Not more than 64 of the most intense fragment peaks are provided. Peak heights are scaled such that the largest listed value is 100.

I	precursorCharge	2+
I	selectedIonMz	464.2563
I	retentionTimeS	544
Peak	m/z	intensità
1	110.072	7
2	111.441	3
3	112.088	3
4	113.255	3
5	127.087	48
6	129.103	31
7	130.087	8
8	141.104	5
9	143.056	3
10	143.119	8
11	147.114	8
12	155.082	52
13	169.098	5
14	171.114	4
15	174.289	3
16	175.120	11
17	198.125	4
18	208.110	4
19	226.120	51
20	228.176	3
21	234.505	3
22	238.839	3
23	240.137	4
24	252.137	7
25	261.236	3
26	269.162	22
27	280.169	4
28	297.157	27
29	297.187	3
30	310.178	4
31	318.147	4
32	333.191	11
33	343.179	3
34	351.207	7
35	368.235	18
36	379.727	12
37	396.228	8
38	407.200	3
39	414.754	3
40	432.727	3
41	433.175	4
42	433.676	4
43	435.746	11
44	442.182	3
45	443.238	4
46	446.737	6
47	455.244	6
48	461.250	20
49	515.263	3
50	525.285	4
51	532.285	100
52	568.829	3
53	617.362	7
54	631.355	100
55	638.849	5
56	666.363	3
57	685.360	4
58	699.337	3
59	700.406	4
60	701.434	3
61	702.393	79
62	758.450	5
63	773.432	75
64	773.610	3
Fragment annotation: 175.120 [y1 +R] | 333.191 [y3 +GT] | 461.250 [y4 +Q] | 532.285 [y5 +A] | 631.355 [y6 +V] | 702.393 [y7 +A] | 773.432 [y8 +A] | 435.746 [y9^2 +P] | 155.082 [b2 +GP] | 226.120 [b3 +A] | 297.157 [b4 +A] | 396.228 [b5 +V] | 443.238 [y4-H2O] | 515.263 [y5-NH3] | 685.360 [y7-NH3] | 208.110 [b3-H2O] | 127.087 [a2] | 198.125 [a3] | 269.162 [a4] | 141.104 [int PA-CO] | 143.119 [int AV-CO] | 169.098 [int PA] | 171.114 [int AV] | 240.137 [int PAA] | 112.088 [imm(R-NH3)]
Call: GPAAVAQGTR (prob. 99%)
Mods: none | Chemical formula: C38H66N14O13 | Calculated monoisotopic mass: 926.4934 Da | Error: +5.0 ppm | Intensity explained: 76% | Backbone bonds with an ion: 8 of 9 | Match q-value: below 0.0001 | From protein: DNA mismatch repair protein MutL (mutL, A0A4P6HQ66) | Position in protein: 141-150

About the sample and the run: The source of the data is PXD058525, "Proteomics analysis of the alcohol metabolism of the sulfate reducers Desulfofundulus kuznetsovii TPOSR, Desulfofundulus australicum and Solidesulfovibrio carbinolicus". The sample: material: cells; genotype: wild type; treatment: electron donor: methanol; dose: 20 mM; medium: sulfate basal medium with cobalt and vitamin B12; time: mid-exponential phase. Digested with trypsin. Instrument and fragmentation method: Orbitrap Exploris 480, HCD.